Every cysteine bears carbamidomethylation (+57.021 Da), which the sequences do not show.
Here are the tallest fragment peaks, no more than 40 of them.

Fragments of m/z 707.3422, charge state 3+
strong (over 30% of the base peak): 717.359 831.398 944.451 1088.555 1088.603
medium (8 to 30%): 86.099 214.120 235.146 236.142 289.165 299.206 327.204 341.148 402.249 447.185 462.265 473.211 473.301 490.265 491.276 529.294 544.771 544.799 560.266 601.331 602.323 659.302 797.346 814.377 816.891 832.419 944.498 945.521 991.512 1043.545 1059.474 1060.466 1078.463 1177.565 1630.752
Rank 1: VYLNPQDCSVINDEALNR (90%)
Mods: only the fixed ones
Formula: C89H142N26O32S
Precursor error: +2.1 ppm
Bond coverage: 8 of 17
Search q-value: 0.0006
Measured neutral mass: 2119.005 Da
Order not fixed by the main ion series: V1-N4, P5-S9, E14-A15, N17-R18
Peak annotations: 86.099 = Imm-L/I; 235.146 = a2; 289.165 = y2; 327.204 = internal-VIN; 341.148 = internal-PQD; 402.249 = y3; 490.265 = b4; 602.323 = y5; 717.359 = y6; 814.377 = y7-NH3; 831.398 = y7; 944.498 = y8; 1043.545 = y9; 1059.474 = b9-H2O; 1630.752 = y14

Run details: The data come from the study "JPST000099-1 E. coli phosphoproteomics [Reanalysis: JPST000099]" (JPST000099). Organism: Escherichia coli. Recorded for this sample: extract: phosphopeptide enrichment. The digestion used trypsin. Acquisition was done on TripleTOF 5600.